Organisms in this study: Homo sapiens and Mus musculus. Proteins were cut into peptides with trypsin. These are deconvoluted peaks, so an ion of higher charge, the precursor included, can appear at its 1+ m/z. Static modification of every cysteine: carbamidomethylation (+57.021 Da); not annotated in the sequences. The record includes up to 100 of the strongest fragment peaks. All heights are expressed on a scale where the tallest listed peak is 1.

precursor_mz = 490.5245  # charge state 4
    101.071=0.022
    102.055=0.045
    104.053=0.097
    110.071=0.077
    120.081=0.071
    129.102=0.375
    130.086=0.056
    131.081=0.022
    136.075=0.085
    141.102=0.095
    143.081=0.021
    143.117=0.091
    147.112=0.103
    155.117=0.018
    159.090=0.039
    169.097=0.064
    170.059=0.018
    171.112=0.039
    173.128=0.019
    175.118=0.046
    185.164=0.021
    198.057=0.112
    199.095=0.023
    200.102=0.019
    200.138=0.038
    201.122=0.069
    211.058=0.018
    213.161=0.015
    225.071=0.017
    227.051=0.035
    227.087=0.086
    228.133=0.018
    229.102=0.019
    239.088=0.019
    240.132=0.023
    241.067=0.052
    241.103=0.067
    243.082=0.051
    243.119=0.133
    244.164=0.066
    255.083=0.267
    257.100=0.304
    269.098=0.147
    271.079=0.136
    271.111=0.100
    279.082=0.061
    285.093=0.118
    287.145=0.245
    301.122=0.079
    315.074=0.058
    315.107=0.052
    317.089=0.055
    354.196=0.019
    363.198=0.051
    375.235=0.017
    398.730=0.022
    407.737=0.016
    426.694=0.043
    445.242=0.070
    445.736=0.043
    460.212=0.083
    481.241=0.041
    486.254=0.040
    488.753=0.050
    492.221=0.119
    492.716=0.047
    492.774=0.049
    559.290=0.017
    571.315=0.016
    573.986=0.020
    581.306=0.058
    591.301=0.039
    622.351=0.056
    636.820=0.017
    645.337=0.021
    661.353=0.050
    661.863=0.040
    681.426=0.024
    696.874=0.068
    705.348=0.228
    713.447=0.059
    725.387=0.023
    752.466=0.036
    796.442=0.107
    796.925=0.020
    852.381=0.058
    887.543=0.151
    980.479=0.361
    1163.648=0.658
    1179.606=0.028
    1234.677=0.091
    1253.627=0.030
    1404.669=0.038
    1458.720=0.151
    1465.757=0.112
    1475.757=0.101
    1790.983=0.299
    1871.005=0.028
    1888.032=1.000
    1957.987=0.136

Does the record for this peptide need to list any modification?
No modifications to list.

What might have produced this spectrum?
* APAKAQASAPAQAPKGAQAPK - 0.99

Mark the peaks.
101.071: immonium Q
129.102: y1-18
130.086: y1-17
141.102: a2
147.112: y1
169.097: b2
240.132: b3
244.164: y2
354.196: b8-18^2+
363.198: b8^2+
398.730: y8^2+
571.315: y6
573.986: y18^3+
661.353: y14^2+
696.874: y15^2+
725.387: b8
796.442: b9
1163.648: y12
1234.677: y13
1790.983: y19
1871.005: y20-17
1888.032: y20

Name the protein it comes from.
Large ribosomal subunit protein eL29 (Rpl29, P47915, Mus musculus), residues 131 to 151.

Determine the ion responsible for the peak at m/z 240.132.
The signal at m/z 240.132 corresponds to b3, namely the first 3 residues (APA), charge 1+.

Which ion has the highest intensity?
For m/z 1888.032, the assignment is y20: the last 20 residues (PAKAQASAPAQAPKGAQAPK), charge 1+.

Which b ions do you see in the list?
b2, b3, b8 and b9.